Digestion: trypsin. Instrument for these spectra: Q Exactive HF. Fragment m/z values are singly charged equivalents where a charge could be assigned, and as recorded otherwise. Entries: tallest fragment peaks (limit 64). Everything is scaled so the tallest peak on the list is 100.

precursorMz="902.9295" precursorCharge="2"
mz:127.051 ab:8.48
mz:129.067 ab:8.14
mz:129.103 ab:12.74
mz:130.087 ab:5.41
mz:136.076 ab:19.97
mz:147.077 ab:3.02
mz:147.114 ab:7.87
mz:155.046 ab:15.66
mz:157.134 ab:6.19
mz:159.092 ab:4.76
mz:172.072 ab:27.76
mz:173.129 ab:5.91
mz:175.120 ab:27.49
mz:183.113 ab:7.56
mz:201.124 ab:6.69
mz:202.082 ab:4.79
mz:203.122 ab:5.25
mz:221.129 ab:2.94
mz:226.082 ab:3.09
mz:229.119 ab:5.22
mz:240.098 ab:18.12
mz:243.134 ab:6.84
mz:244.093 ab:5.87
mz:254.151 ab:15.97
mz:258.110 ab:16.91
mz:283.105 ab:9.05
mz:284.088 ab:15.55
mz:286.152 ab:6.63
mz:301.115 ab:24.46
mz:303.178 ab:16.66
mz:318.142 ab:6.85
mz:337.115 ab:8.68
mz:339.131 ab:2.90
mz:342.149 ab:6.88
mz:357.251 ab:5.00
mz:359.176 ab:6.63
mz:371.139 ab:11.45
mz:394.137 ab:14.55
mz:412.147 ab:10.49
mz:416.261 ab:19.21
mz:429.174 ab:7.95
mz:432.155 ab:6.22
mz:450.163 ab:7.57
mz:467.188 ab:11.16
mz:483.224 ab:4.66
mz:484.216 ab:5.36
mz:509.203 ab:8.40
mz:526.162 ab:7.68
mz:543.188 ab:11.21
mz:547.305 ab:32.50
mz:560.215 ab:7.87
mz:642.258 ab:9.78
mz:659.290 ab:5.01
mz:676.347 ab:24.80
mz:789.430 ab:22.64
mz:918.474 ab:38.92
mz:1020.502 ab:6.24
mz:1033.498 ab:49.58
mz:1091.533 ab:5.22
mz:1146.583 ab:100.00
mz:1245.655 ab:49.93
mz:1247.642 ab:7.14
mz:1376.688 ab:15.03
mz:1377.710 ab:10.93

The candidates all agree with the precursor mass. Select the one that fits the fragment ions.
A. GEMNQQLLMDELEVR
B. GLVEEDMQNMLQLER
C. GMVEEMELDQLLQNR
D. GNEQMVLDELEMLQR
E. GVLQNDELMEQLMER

Answer: D
For the b and y ions, the match counts are 4 for A, 2 for B, 1 for C, 15 for D and 2 for E.

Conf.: 99%
Annotation:
155.05  b2-NH3
172.07  b2
175.12  y1
201.12  internal LD-CO
226.08  internal NE-H2O
229.12  internal LD
240.10  internal EQ-H2O
243.13  internal EL
244.09  internal NE
258.11  internal EQ
283.11  b3-H2O
284.09  b3-NH3
286.15  y2-NH3
301.12  b3
303.18  y2
359.18  internal QMV
412.15  b4-NH3
416.26  y3
429.17  b4
543.19  b5-NH3
547.31  y4
560.22  b5
642.26  b6-NH3
676.35  y5
789.43  y6
918.47  y7
1033.50  y8
1146.58  y9
1245.66  y10
1376.69  y11